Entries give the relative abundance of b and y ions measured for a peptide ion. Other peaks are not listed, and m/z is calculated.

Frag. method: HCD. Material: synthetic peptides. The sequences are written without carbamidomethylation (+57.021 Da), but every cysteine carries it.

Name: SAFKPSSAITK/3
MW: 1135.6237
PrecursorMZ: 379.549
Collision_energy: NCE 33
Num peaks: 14
147.113 16 y1+
159.076 22 b2+
248.160 35 y2+
306.145 1 b3+
352.203 11 y7++
361.245 15 y3+
416.250 7 y8++
432.282 8 y4+
519.314 12 y5+
606.346 16 y6+
618.325 2 b6+
703.398 100 y7+
776.394 1 b8+
831.493 3 y8+

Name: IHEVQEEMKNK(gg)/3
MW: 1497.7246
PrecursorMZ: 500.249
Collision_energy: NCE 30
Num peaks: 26
240.134 1 b4++
251.150 100 b2+
252.150 11 y3++
261.156 26 y1+
304.164 21 b5++
317.671 2 y4++
368.685 12 b6++
375.199 17 y2+
380.193 74 b3+
382.192 2 y5++
433.206 6 b7++
479.261 78 b4+
503.294 26 y3+
510.743 2 y7++
560.277 7 y8++
562.774 2 b9++
607.320 55 b5+
619.795 17 b10++
634.334 40 y4+
736.362 46 b6+
763.377 18 y5+
865.405 24 b7+
892.419 14 y6+
996.445 7 b8+
1020.478 2 y7+
1124.541 3 b9+

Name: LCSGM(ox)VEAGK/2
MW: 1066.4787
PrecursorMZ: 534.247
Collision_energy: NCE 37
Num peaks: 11
147.113 25 y1+
204.134 43 y2+
274.122 45 b2+
275.171 88 y3+
404.214 54 y4+
477.705 16 y9++
503.282 33 y5+
650.318 10 y6+
707.339 39 y7+
794.371 100 y8+
954.402 29 y9+

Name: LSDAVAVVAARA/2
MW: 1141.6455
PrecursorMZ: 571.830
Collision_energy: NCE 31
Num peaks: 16
201.123 9 b2+
246.156 2 y2+
316.150 19 b3+
317.193 6 y3+
387.187 24 b4+
388.230 13 y4+
486.256 9 b5+
487.299 31 y5+
557.293 6 b6+
586.367 36 y6+
656.361 3 b7+
657.404 100 y7+
756.473 31 y8+
827.510 10 y9+
942.537 20 y10+
1029.569 10 y11+

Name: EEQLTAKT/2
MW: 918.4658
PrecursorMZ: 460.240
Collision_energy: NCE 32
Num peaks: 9
120.066 25 y1+
248.160 84 y2+
259.092 18 b2+
319.198 49 y3+
387.151 21 b3+
420.245 100 y4+
533.329 46 y5+
661.388 21 y6+
790.430 12 y7+

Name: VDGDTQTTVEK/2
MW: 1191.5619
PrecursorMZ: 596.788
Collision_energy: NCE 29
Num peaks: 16
147.113 9 y1+
215.103 56 b2+
272.124 8 b3+
276.155 12 y2+
375.224 9 y3+
387.151 9 b4+
476.271 14 y4+
547.254 5 y10++
577.319 22 y5+
616.257 2 b6+
705.378 16 y6+
806.425 37 y7+
818.353 3 b8+
921.452 10 y8+
978.474 100 y9+
1093.501 75 y10+

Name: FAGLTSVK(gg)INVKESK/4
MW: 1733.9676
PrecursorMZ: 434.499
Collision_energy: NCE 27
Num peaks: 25
147.113 4 y1+
219.113 29 b2+
234.145 30 y2+
276.134 19 b3+
352.701 4 y6++
363.187 9 y3+
386.900 10 y9+++
389.218 7 b4+
409.243 16 y7++
415.910 7 y10+++
449.593 14 y11+++
487.287 8 y12+++
490.266 3 b5+
491.282 14 y4+
529.974 4 y14+++
530.311 89 y8++
579.846 42 y9++
590.351 8 y5+
623.362 72 y10++
673.886 100 y11++
704.394 20 y6+
730.428 8 y12++
758.938 10 y13++
817.478 21 y7+
1059.616 9 y8+

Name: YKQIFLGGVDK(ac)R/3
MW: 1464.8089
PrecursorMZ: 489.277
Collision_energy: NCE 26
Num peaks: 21
175.119 5 y1+
280.164 7 y4++
292.166 3 b2+
308.674 2 y5++
337.185 8 y6++
340.692 3 b5++
345.224 13 y2+
393.727 5 y7++
420.224 3 b3+
460.251 56 y3+
533.308 7 b4+
559.320 10 y4+
616.341 24 y5+
651.880 6 y11++
673.363 100 y6+
680.377 27 b5+
786.447 15 y7+
793.461 6 b6+
850.482 3 b7+
907.504 9 b8+
933.515 1 y8+

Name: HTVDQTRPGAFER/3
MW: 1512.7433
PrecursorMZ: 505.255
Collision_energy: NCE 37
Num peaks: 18
175.119 45 y1+
226.119 5 y3++
239.114 28 b2+
304.162 2 y2+
338.674 5 y6++
416.725 3 y7++
451.230 5 y3+
453.209 2 b4+
467.249 5 y8++
522.267 9 y4+
531.278 62 y9++
532.268 7 b10++
579.289 7 y5+
588.791 20 y10++
638.326 60 y11++
676.341 72 y6+
688.849 100 y12++
1176.576 2 y10+

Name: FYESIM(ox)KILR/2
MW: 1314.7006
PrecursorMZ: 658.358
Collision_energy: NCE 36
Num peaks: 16
175.119 79 y1+
288.203 31 y2+
311.139 95 b2+
338.712 5 y5++
401.287 36 y3+
438.770 23 y7++
440.182 15 b3+
503.292 18 y8++
527.214 13 b4+
529.382 64 y4+
584.823 26 y9++
676.417 54 y5+
789.502 26 y6+
876.534 82 y7+
1005.576 100 y8+
1168.639 15 y9+

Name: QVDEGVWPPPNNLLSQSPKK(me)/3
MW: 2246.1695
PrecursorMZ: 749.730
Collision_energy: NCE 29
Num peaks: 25
161.128 2 y1+
228.134 4 b2+
343.161 2 b3+
386.276 1 y3+
472.204 1 b4+
473.308 1 y4+
529.225 3 b5+
620.356 5 y11++
628.294 6 b6+
668.883 25 y12++
688.399 6 y6+
717.409 100 y13++
801.483 8 y7+
810.449 28 y14++
814.373 7 b7+
888.494 3 y16++
911.426 1 b8+
914.567 2 y8+
953.015 9 y17++
1010.529 3 y18++
1028.610 1 y9+
1142.653 1 y10+
1239.706 7 y11+
1336.758 11 y12+
1433.811 5 y13+

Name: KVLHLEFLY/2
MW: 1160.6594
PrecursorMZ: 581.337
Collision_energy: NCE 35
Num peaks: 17
182.081 100 y1+
228.171 3 b2+
239.660 2 b4++
295.165 34 y2+
296.202 4 b5++
341.255 5 b3+
360.724 47 b6++
434.258 67 b7++
442.234 2 y3+
478.314 18 b4+
490.800 19 b8++
591.398 11 b5+
720.440 26 b6+
821.419 2 y6+
867.509 47 b7+
934.503 1 y7+
980.593 17 b8+

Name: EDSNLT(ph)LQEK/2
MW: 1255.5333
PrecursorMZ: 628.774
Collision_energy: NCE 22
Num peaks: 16
147.113 32 y1+
245.077 24 b2+
276.155 35 y2+
332.109 7 b3+
404.214 56 y3+
446.152 6 b4+
463.223 10 y7++
506.739 28 y8++
517.298 35 y4+
559.236 22 b5+
564.253 7 y9++
698.312 100 y5+
811.396 32 y6+
925.439 18 y7+
1012.471 53 y8+
1127.498 6 y9+